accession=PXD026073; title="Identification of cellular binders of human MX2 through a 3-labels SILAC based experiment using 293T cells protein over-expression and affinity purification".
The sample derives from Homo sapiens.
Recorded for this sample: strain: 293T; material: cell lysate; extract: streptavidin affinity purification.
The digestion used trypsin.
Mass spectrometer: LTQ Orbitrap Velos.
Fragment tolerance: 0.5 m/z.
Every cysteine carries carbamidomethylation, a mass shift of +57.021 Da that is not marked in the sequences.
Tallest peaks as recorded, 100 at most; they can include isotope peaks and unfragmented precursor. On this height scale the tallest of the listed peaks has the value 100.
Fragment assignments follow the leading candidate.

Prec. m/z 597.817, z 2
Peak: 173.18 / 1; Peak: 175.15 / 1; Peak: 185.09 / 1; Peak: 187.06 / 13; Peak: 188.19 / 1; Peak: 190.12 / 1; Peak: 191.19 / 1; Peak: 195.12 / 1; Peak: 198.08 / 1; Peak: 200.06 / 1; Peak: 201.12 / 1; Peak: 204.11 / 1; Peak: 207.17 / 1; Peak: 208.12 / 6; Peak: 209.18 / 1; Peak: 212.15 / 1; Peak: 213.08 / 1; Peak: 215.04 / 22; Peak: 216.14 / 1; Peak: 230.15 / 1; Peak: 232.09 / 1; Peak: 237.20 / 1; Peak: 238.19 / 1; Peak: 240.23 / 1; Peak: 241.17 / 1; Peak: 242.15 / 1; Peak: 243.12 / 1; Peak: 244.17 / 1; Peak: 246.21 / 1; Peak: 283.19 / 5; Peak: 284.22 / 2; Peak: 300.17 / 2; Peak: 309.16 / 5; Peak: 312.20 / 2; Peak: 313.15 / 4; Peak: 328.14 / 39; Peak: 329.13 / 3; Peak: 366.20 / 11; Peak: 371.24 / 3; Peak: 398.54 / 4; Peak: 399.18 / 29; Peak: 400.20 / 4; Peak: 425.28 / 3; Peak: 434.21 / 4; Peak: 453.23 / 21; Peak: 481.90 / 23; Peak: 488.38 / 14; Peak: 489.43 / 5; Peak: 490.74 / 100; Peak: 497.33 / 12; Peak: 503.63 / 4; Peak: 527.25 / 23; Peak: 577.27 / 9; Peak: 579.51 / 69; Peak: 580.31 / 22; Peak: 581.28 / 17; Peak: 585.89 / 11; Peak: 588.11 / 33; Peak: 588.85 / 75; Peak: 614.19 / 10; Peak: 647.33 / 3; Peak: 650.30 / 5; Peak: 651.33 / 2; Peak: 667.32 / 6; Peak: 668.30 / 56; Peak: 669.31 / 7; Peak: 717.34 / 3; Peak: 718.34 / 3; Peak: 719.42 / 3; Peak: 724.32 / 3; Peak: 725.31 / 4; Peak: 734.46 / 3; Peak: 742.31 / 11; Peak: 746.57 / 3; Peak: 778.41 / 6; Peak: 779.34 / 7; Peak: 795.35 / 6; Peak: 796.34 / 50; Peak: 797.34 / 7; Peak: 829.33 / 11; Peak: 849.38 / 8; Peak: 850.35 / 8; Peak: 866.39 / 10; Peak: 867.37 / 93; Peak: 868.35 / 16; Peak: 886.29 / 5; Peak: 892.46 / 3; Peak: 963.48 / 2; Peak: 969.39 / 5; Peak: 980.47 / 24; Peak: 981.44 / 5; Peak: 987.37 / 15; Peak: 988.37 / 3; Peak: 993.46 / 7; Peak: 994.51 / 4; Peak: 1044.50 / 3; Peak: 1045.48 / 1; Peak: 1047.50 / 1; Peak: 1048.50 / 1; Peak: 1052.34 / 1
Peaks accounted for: y10^2 = 490.74 | y9 = 867.37 | precursor-18^2 = 588.85 | y7 = 668.30 | y8 = 796.34 | b3 = 328.14 | b4 = 399.18 | y10 = 980.47 | b5 = 527.25 | y10-18^2 = 481.90 | b2 = 215.04 | y5 = 453.23 | y6 = 581.28 | b10 = 987.37 | a2 = 187.06 | b7 = 742.31 | b8 = 829.33 | y4 = 366.20 | b6 = 614.19 | y9-18 = 849.38 | y8 M+1 = 797.34 | y7 M+1 = 669.31 | y8-17 = 779.34 | y2 = 208.12 | y8-18 = 778.41 | y3 = 309.16 | b9 = 886.29 | y10 M+1 = 981.44 | y7-18 = 650.30 | b10-18 = 969.39 | b7-17 = 725.31 | y9^2 = 434.21 | b4 M+1 = 400.20 | b10 M+1 = 988.37 | b11 = 1044.50 | b7-18 = 724.32 | a4 = 371.24 | y10-17 = 963.48 | a3 = 300.17 | b11 M+1 = 1045.48
Sequence: DVIAQSQSGTGK(+4.03)
Probability: 99%
PTMs: a SILAC label on K12; Molecular formula: C48H79[2H]4N15O20; Theoretical neutral mass: 1193.6190 Da; Source protein: Eukaryotic initiation factor 4A-III (EIF4A3, P38919); Position in protein: 77-88; Precursor neutral mass: 1193.619 Da